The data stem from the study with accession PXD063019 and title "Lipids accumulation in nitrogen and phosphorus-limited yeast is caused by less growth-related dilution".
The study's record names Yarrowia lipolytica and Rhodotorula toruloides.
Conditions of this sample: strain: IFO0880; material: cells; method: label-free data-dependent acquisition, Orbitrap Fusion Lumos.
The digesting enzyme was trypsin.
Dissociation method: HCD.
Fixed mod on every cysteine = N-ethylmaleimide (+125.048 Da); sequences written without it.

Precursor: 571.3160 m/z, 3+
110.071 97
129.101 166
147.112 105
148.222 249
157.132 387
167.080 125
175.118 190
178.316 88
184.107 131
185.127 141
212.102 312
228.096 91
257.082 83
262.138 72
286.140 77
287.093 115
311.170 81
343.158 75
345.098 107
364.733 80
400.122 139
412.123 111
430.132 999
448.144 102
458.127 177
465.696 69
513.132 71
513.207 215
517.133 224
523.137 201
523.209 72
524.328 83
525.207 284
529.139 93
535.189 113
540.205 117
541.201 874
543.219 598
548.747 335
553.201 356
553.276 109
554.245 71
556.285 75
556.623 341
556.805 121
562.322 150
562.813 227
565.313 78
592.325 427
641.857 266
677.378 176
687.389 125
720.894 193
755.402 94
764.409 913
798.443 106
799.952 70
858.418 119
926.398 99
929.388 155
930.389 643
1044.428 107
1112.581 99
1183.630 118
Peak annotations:
m/z 110.07: imm H
m/z 157.13: a2
m/z 175.12: y1
m/z 185.13: b2
m/z 524.33: y4
m/z 556.81: y10 2+
m/z 565.31: precursor-H2O 3+
m/z 592.33: y11 2+
m/z 641.86: y12 2+
m/z 677.38: y13 2+
m/z 720.89: y14 2+
m/z 755.40: y15-H2O 2+
m/z 764.41: y15 2+
m/z 798.44: y6
m/z 1183.63: y11
Putative peptide: AISSAVATGGVHHHLVR
Estimated probability: 0.99
Could also be: none close
Formula: C74H122N26O21
Calculated monoisotopic mass: 1710.9278 Da
Precursor error: -0.9 ppm
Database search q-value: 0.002
Observed mass: 1710.926 Da
Residues whose order the peaks leave open: A1-I2, T8-V11, H14-V16